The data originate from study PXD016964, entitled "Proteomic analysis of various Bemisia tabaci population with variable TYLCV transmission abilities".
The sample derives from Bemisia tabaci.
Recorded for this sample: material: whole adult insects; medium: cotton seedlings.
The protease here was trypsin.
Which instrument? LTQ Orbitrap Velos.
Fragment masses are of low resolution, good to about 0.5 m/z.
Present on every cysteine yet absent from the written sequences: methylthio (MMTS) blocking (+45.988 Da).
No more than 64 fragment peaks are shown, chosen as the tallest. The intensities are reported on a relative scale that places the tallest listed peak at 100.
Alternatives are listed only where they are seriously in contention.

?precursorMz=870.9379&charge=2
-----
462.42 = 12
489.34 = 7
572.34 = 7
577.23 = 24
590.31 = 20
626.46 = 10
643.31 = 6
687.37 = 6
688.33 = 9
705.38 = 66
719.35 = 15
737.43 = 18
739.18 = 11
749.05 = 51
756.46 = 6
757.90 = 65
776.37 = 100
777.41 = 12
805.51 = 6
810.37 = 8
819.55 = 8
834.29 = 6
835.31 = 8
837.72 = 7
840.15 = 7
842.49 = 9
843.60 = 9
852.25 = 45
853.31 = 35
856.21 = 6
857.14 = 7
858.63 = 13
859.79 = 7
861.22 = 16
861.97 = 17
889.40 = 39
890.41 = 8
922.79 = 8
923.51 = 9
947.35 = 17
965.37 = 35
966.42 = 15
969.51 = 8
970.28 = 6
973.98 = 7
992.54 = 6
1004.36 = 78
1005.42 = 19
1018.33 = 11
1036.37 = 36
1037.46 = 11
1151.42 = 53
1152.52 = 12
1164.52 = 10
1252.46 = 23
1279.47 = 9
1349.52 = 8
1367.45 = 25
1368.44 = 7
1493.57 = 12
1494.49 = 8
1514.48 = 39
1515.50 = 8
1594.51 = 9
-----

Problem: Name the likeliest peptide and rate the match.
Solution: LIFDTFDLAQDDVTK (99%)

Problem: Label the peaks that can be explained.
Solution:
- 489.34: b(4)
- 572.34: b(5)-H2O
- 577.23: y(5)
- 590.31: b(5)
- 687.37: y(6)-H2O
- 688.33: y(6)-NH3
- 705.38: y(6)
- 719.35: b(6)-H2O
- 737.43: b(6)
- 757.90: y(13)^2
- 776.37: y(7)
- 777.41: y(7) isotope
- 805.51: y(14)-H2O^2
- 834.29: b(7)-H2O
- 852.25: b(7)
- 861.97: parent-H2O^2
- 889.40: y(8)
- 890.41: y(8) isotope
- 947.35: b(8)-H2O
- 965.37: b(8)
- 966.42: b(8) isotope
- 1004.36: y(9)
- 1005.42: y(9) isotope
- 1018.33: b(9)-H2O
- 1036.37: b(9)
- 1037.46: b(9) isotope
- 1151.42: y(10)
- 1152.52: y(10) isotope
- 1164.52: b(10)
- 1252.46: y(11)
- 1279.47: b(11)
- 1349.52: y(12)-H2O
- 1367.45: y(12)
- 1368.44: y(12) isotope
- 1493.57: b(13)
- 1494.49: b(13) isotope
- 1514.48: y(13)
- 1515.50: y(13) isotope
- 1594.51: b(14)

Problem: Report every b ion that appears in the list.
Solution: b4, b5, b6, b7, b8, b9, b10, b11, b13 and b14.

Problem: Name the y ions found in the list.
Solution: y5, y6, y7, y8, y9, y10, y11, y12 and y13.

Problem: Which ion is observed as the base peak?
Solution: At m/z 776.37: y(7), corresponding to the last 7 residues (AQDDVTK), charge 1+.